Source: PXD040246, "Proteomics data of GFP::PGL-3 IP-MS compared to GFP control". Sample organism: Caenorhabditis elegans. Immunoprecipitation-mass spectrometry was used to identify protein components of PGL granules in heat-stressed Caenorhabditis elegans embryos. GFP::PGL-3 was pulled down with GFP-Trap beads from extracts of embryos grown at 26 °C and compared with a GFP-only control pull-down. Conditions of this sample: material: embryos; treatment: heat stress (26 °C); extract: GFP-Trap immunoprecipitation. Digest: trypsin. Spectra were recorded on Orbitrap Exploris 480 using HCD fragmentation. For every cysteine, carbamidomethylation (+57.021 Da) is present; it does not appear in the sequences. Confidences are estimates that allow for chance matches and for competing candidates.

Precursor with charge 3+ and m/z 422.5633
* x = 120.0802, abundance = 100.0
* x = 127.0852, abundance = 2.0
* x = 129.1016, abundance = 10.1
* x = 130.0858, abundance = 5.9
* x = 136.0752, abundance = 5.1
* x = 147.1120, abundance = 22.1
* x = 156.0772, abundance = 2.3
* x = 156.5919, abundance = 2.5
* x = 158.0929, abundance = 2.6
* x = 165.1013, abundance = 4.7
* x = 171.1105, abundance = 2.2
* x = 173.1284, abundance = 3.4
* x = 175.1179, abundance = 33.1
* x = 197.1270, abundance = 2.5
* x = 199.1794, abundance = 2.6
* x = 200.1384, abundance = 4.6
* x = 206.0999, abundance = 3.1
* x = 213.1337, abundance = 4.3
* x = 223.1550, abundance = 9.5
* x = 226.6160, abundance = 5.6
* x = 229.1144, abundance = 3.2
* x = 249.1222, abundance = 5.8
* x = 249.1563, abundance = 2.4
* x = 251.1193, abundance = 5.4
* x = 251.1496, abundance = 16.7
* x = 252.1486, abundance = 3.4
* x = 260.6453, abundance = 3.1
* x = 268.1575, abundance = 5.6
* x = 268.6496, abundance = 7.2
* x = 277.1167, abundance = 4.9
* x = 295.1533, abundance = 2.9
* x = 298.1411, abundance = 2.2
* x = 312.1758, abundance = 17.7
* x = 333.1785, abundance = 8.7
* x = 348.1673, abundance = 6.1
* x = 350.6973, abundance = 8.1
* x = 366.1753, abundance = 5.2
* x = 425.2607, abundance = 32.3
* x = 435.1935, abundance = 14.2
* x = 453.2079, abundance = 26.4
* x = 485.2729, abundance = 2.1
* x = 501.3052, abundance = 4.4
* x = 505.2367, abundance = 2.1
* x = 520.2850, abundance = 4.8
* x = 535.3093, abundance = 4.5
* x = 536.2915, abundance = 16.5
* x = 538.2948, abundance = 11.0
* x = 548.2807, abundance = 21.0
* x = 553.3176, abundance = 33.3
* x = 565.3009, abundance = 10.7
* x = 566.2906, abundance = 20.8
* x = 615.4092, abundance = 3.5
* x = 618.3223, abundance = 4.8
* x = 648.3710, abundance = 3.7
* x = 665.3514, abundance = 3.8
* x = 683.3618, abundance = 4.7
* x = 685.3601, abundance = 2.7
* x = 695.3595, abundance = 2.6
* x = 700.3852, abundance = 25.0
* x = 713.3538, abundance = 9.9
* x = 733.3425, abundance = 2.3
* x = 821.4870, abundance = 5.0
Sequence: HLDSIFQLHR
Confidence: 99%
Also possible: none
Modified residues: none
Elemental formula: C57H88N18O15
Precursor error: +0.3 ppm
Intensity explained: 72%
Bonds covered: 8 of 9
Precursor neutral mass: 1264.668 Da
Stretches of unproven order: H1-L2
Peak annotations:
* x = 120.0802, abundance = 100.0, ann = F immonium
* x = 127.0852, abundance = 2.0, ann = ?
* x = 129.1016, abundance = 10.1, ann = ?
* x = 130.0858, abundance = 5.9, ann = ?
* x = 136.0752, abundance = 5.1, ann = ?
* x = 147.1120, abundance = 22.1, ann = ?
* x = 156.0772, abundance = 2.3, ann = ?
* x = 156.5919, abundance = 2.5, ann = y2^2
* x = 158.0929, abundance = 2.6, ann = y1-NH3
* x = 165.1013, abundance = 4.7, ann = ?
* x = 171.1105, abundance = 2.2, ann = ?
* x = 173.1284, abundance = 3.4, ann = ?
* x = 175.1179, abundance = 33.1, ann = y1
* x = 197.1270, abundance = 2.5, ann = ?
* x = 199.1794, abundance = 2.6, ann = ?
* x = 200.1384, abundance = 4.6, ann = ?
* x = 206.0999, abundance = 3.1, ann = ?
* x = 213.1337, abundance = 4.3, ann = y3^2
* x = 223.1550, abundance = 9.5, ann = a2
* x = 226.6160, abundance = 5.6, ann = ?
* x = 229.1144, abundance = 3.2, ann = ?
* x = 249.1222, abundance = 5.8, ann = ?
* x = 249.1563, abundance = 2.4, ann = ?
* x = 251.1193, abundance = 5.4, ann = ?
* x = 251.1496, abundance = 16.7, ann = b2
* x = 252.1486, abundance = 3.4, ann = ?
* x = 260.6453, abundance = 3.1, ann = ?
* x = 268.1575, abundance = 5.6, ann = ?
* x = 268.6496, abundance = 7.2, ann = y4-NH3^2
* x = 277.1167, abundance = 4.9, ann = ?
* x = 295.1533, abundance = 2.9, ann = y2-NH3
* x = 298.1411, abundance = 2.2, ann = ?
* x = 312.1758, abundance = 17.7, ann = y2
* x = 333.1785, abundance = 8.7, ann = ?
* x = 348.1673, abundance = 6.1, ann = b3-H2O
* x = 350.6973, abundance = 8.1, ann = y5^2
* x = 366.1753, abundance = 5.2, ann = b3
* x = 425.2607, abundance = 32.3, ann = y3
* x = 435.1935, abundance = 14.2, ann = b4-H2O
* x = 453.2079, abundance = 26.4, ann = b4
* x = 485.2729, abundance = 2.1, ann = ?
* x = 501.3052, abundance = 4.4, ann = ?
* x = 505.2367, abundance = 2.1, ann = ?
* x = 520.2850, abundance = 4.8, ann = ?
* x = 535.3093, abundance = 4.5, ann = y4-H2O
* x = 536.2915, abundance = 16.5, ann = y4-NH3
* x = 538.2948, abundance = 11.0, ann = a5
* x = 548.2807, abundance = 21.0, ann = b5-H2O
* x = 553.3176, abundance = 33.3, ann = y4
* x = 565.3009, abundance = 10.7, ann = ?
* x = 566.2906, abundance = 20.8, ann = b5
* x = 615.4092, abundance = 3.5, ann = ?
* x = 618.3223, abundance = 4.8, ann = ?
* x = 648.3710, abundance = 3.7, ann = ?
* x = 665.3514, abundance = 3.8, ann = ?
* x = 683.3618, abundance = 4.7, ann = y5-NH3
* x = 685.3601, abundance = 2.7, ann = a6
* x = 695.3595, abundance = 2.6, ann = ?
* x = 700.3852, abundance = 25.0, ann = y5
* x = 713.3538, abundance = 9.9, ann = b6
* x = 733.3425, abundance = 2.3, ann = ?
* x = 821.4870, abundance = 5.0, ann = ?